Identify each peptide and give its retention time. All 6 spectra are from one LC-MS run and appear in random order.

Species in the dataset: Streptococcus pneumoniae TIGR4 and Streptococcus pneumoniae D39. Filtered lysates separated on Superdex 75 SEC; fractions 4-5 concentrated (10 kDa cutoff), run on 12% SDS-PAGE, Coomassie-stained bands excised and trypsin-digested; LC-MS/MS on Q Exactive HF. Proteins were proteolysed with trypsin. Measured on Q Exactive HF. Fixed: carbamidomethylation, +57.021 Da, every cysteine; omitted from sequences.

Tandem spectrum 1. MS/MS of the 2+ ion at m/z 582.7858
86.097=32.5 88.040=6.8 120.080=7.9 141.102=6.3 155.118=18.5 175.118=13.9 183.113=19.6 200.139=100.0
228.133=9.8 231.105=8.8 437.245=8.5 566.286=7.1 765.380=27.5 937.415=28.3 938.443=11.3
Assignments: 175.118 is y1 +R | 437.245 is y3 +VY | 566.286 is y4 +E | 765.380 is y6 +AQ | 937.415 is y8 +GD | 228.133 is b2 +NI | 200.139 is a2 | 86.097 is Imm-L/I
Peptide call: NIGDAQEVYR (confidence 99%)
Elution time: 45.9 minutes

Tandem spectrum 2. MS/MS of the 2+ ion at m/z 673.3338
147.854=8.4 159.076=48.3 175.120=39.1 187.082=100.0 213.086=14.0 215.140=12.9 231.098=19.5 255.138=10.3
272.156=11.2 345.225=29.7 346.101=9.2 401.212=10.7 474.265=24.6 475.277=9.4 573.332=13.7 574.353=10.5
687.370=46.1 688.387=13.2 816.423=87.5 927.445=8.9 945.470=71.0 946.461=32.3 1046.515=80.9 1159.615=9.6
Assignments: 175.120 is y1 +R | 345.225 is y3 +AV | 474.265 is y4 +E | 573.332 is y5 +V | 687.370 is y6 +N | 816.423 is y7 +E | 945.470 is y8 +E | 1046.515 is y9 +T | 1159.615 is y10 +L | 927.445 is y8-18 | 159.076 is a2 | 272.156 is a3 | 213.086 is int. TE-18 | 215.140 is int. LT | 231.098 is int. TE
Peptide call: DALTEENVEAVR (confidence 99%)
Elution time: 53.3 minutes

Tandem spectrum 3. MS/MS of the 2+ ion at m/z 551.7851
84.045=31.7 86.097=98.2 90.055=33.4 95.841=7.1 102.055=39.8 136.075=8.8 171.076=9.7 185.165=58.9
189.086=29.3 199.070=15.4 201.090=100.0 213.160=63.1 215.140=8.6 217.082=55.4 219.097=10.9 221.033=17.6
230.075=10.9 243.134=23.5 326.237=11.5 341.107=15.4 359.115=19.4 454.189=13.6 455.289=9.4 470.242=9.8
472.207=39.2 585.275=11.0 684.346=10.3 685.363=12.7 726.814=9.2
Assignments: 90.055 is y1 +A | 219.097 is y2 +E | 213.160 is b2 +VI | 326.237 is b3 +I | 455.289 is b4 +E | 684.346 is b6 +ND | 201.090 is y2-18 | 185.165 is a2 | 189.086 is int. SE-28 | 199.070 is int. SE-18 | 215.140 is int. IE-28 | 217.082 is int. SE | 230.075 is int. ND | 243.134 is int. IE | 472.207 is int. IEND | 84.045 is Imm-E-18 | 86.097 is Imm-L/I | 102.055 is Imm-E
Peptide call: VIIENDISEA (confidence 99%)
Elution time: 56.8 minutes

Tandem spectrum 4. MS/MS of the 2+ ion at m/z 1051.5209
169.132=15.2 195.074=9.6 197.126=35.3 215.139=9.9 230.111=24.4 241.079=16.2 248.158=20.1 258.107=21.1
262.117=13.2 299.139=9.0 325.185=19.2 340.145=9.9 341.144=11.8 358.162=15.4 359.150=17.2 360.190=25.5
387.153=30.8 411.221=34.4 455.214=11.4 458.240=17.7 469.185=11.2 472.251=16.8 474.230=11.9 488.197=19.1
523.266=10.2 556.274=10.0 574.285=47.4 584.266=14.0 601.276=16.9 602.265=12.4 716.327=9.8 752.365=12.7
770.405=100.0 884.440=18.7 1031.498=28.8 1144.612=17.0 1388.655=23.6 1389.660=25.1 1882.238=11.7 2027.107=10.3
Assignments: 248.158 is y2 +TK | 411.221 is y3 +Y | 574.285 is y4 +Y | 770.405 is y6 +PV | 884.440 is y7 +N | 1031.498 is y8 +F | 1144.612 is y9 +I | 1388.655 is y11 +DE | 215.139 is b2 +LT | 601.276 is b5 +QEE | 556.274 is y4-18 | 197.126 is b2-18 | 325.185 is b3-18 | 455.214 is b4-17 | 584.266 is b5-17 | 230.111 is int. TQ | 258.107 is int. QE | 262.117 is int. FN | 360.190 is int. PVY | 472.251 is int. IFNP | 474.230 is int. NPVY | 488.197 is int. TQEE | 1389.660 is y11 isotope
Peptide call: LTQEEIDEIFNPVYYTK (confidence 99%)
Elution time: 86.1 minutes

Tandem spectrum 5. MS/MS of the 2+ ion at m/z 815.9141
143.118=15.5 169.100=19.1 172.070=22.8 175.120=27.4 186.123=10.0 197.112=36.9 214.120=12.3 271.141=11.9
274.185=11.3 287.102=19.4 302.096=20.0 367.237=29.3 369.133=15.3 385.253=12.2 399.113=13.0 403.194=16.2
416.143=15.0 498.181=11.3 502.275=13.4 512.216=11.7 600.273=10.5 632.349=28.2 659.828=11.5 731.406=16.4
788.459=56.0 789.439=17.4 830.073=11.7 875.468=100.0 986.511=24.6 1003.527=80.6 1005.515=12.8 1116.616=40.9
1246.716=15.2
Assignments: 175.120 is y1 +R | 274.185 is y2 +V | 632.349 is y5 +NML | 788.459 is y7 +GV | 875.468 is y8 +S | 1003.527 is y9 +Q | 502.275 is y9^2+ | 1116.616 is y10 +L | 214.120 is b2 +VN | 271.141 is b3 +G | 986.511 is y9-17 | 369.133 is b4-17 | 498.181 is b5-17 | 186.123 is a2 | 172.070 is int. NG | 416.143 is int. NGDE
Peptide call: VNGDELQSGVNMLVR (confidence 99%)
Elution time: 69.1 minutes

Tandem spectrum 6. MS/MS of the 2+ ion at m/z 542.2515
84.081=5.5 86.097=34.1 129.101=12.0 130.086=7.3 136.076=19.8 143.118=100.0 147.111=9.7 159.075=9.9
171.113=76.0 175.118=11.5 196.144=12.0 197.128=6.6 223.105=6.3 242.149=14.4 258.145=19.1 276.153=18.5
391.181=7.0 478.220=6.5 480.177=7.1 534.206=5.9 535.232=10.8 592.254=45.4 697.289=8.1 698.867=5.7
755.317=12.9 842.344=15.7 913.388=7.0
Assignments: 147.111 is y1 +K | 276.153 is y2 +E | 391.181 is y3 +D | 478.220 is y4 +S | 535.232 is y5 +G | 592.254 is y6 +G | 755.317 is y7 +Y | 842.344 is y8 +S | 913.388 is y9 +A | 171.113 is b2 +GL | 242.149 is b3 +A | 129.101 is y1-18 | 130.086 is y1-17 | 258.145 is y2-18 | 143.118 is a2 | 159.075 is int. AS | 84.081 is Imm-K-17 | 86.097 is Imm-L/I | 136.076 is Imm-Y
Peptide call: GLASYGGSDEK (confidence 99%)
Elution time: 40.9 minutes